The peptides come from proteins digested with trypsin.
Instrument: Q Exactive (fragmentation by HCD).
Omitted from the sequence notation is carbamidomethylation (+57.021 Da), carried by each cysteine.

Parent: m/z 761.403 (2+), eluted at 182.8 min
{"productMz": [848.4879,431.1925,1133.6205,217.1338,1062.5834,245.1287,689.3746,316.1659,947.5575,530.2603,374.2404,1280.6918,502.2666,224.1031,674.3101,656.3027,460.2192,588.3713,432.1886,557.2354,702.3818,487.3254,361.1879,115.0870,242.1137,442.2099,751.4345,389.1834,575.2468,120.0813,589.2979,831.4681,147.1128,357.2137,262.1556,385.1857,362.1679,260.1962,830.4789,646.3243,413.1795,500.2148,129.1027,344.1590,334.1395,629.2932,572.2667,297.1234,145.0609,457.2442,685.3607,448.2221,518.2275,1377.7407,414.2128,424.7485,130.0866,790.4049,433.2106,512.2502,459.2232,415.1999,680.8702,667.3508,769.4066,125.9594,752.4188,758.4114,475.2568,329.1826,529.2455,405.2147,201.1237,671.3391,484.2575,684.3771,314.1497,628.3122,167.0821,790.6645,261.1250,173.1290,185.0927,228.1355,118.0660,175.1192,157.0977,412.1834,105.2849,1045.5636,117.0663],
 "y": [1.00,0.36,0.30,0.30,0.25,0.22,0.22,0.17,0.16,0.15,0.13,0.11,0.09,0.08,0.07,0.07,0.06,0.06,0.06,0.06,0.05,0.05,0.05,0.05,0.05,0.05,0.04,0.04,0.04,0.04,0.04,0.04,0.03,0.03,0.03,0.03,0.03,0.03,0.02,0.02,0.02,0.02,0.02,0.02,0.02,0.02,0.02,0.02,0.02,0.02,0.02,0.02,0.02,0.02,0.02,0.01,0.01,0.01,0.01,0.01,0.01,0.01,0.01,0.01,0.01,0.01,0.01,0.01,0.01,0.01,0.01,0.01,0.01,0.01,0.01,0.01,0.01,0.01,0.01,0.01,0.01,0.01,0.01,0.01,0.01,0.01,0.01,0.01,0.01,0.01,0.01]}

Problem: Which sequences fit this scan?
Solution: {"GSPFADVPYTINLK": "99%"}

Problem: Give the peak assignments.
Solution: 117.0663 is a2 | 120.0813 is immonium F | 129.1027 is y1-18 | 130.0866 is y1-17 | 145.0609 is b2 | 147.1128 is y1 | 157.0977 is SP-28 internal | 167.0821 is SP-18 internal | 185.0927 is SP internal | 217.1338 is PF-28 internal | 224.1031 is b3-18 | 228.1355 is IN internal | 242.1137 is b3 | 245.1287 is PF internal | 260.1962 is y2 | 261.1250 is PY internal | 316.1659 is PFA internal | 329.1826 is TIN internal | 334.1395 is FAD internal | 357.2137 is y3-17 | 361.1879 is a4 | 374.2404 is y3 | 389.1834 is b4 | 424.7485 is y7^2 | 431.1925 is PFAD internal | 433.2106 is FADV internal | 442.2099 is b5-18 | 460.2192 is b5 | 475.2568 is PYTI internal | 487.3254 is y4 | 530.2603 is PFADV internal | 557.2354 is b6-18 | 575.2468 is b6 | 588.3713 is y5 | 589.2979 is PYTIN internal | 646.3243 is a7 | 656.3027 is b7-18 | 674.3101 is b7 | 689.3746 is y12^2 | 702.3818 is PYTINL internal | 751.4345 is y6 | 830.4789 is y7-18 | 831.4681 is y7-17 | 848.4879 is y7 | 947.5575 is y8 | 1045.5636 is y9-17 | 1062.5834 is y9 | 1133.6205 is y10 | 1280.6918 is y11 | 1377.7407 is y12

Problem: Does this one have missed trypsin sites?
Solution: Zero.